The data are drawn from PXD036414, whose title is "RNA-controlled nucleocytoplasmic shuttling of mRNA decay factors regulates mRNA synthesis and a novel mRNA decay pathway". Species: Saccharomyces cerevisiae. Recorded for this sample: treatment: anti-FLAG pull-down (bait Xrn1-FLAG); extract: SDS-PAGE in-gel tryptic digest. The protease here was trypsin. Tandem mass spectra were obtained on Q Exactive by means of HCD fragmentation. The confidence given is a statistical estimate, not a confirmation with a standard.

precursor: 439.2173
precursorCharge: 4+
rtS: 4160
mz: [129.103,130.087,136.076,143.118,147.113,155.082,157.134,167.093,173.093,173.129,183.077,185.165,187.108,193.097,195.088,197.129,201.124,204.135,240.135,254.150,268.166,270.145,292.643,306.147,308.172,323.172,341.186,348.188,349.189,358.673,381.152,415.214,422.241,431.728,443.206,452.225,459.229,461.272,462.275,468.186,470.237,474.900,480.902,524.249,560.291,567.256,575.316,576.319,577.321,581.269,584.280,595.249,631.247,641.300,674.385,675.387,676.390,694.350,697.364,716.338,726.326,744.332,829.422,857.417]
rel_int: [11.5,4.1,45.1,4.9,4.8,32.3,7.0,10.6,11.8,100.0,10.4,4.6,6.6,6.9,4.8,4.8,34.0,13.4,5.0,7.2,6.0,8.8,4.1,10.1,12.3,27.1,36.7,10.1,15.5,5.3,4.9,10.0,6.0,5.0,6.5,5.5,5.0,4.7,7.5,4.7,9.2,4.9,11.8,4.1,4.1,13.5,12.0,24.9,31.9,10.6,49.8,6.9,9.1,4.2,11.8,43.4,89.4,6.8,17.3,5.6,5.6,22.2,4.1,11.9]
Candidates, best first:
1. EALLHTD(cam)GYINEHGK: doubtful
2. EALLH(cam)TDGYINEHGK: doubtful
3. (cam)-EALLHTDGYINEHGK: doubtful
Precursor neutral mass: 1752.840 Da
Annotation, assuming the first: {"y_1": 147.113, "y_2": 204.135, "y_4": 470.237, "y_5": 584.280, "y_5^2": 292.643, "y_6": 697.364, "y_6^2": 349.189, "y_8^2": 459.229, "y_11^3": 443.206, "y_12^3": 480.902, "y_1-H2O": 129.103, "y_1-NH3": 130.087, "y_2-NH3": 187.108, "y_4-H2O": 452.225, "y_5-NH3": 567.256, "b_2-H2O": 183.077, "a_2": 173.093, "int(NEH)": 381.152, "int(HTD(cam)G)": 468.186, "int(LHTD(cam))": 524.249, "imm Y": 136.076}